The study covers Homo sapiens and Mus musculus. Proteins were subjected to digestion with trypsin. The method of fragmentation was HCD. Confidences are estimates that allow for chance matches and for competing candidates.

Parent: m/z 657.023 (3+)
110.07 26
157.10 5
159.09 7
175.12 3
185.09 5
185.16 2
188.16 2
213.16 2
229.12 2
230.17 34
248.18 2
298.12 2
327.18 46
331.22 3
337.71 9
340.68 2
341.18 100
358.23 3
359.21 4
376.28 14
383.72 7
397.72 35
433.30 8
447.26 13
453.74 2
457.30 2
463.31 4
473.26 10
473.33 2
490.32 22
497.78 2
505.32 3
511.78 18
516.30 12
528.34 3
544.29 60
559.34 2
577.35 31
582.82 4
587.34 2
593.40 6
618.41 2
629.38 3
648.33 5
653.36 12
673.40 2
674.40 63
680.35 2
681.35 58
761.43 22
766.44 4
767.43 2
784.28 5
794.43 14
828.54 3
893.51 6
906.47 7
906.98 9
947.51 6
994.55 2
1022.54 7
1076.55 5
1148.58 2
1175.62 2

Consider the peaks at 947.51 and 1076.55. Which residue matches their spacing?
Subtraction gives 129.04, which matches the residue mass of glutamate (E) (129.04).

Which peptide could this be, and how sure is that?
1. (+229.16)-ENAHIVEWSPSGGK(+229.16) 0.99

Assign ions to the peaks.
341.18 = b4++, 674.40 = y5, 544.29 = b3, 681.35 = b4, 397.72 = b5++, 230.17 = intact tag, 577.35 = y4, 110.07 = imm H, 761.43 = y6, 490.32 = y3, 511.78 = b7++, 376.28 = y1, 794.43 = b5, 447.26 = b6++, 516.30 = a3, 653.36 = a4, 473.26 = b2, 337.71 = y5++, 433.30 = y2, 159.09 = imm W, 1022.54 = b7, 947.51 = y7, 893.51 = b6, 157.10 = internal SP-CO, 1076.55 = y8, 185.09 = internal SP, 648.33 = b9++, 766.44 = a5, 359.21 = b1, 331.22 = a1, 185.16 = internal IV-CO, 559.34 = y4-H2O, 229.12 = internal VE, 213.16 = internal IV, 1175.62 = y9, 994.55 = a7

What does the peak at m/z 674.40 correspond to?
What appears at m/z 674.40 is y5, namely the last 5 residues (PSGGK), charge 1+.

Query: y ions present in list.
y1, y2, y3, y4, y5, y6, y7, y8 and y9.

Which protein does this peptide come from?
p21-activated protein kinase-interacting protein 1 (Pak1ip1, Q9DCE5, Mus musculus), residues 165 to 178.